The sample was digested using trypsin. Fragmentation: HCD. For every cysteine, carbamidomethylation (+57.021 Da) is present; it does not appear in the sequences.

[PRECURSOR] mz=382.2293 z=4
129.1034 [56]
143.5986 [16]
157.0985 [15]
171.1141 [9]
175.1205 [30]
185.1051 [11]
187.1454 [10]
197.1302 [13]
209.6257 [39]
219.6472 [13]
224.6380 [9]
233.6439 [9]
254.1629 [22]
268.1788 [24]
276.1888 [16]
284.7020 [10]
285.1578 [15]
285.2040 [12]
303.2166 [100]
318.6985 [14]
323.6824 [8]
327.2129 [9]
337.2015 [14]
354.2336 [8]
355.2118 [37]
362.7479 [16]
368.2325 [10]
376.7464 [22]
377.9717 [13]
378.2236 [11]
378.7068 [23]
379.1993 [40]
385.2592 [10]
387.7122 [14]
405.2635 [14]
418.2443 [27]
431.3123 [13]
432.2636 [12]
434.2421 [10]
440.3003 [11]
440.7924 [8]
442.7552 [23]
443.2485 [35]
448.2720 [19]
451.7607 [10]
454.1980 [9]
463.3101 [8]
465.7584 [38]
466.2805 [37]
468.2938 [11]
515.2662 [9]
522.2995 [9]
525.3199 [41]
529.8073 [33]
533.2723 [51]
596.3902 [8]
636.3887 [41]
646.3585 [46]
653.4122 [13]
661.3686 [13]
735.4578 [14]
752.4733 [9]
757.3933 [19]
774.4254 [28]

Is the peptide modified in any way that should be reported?
None.

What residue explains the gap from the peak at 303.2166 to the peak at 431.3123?
Gap: 128.0957 | Match: lysine (K) | Residue mass: 128.0950

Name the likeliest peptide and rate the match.
RPTLGVQLDDKRK (confident, 99%)

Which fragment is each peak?
mz,ion
129.1034,y1-H2O
143.5986,y2-NH3^2+
254.1629,b2
285.1578,internal-GVQ
285.2040,y2-H2O
303.2166,y2
327.2129,a3
337.2015,b3-H2O
355.2118,b3
377.9717,p-NH3^4+
378.2236,p-NH3^4+ 13C
431.3123,y3
440.3003,a4
442.7552,y7-H2O^2+
443.2485,y7-NH3^2+
451.7607,y7^2+
468.2938,b4
525.3199,b5
529.8073,y9^2+
661.3686,y5

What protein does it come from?
THO complex subunit 5 (THOC5, Q13769), residues 326 to 338.

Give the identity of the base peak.
m/z 303.2166 corresponds to y2, i.e. the last 2 residues (RK), charge 1+.

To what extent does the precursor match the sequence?
Using the theoretical m/z of 382.2257, one obtains an error of +9.5 ppm.

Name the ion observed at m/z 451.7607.
That peak, m/z 451.7607, is y7^2+: the last 7 residues (QLDDKRK), charge 2+.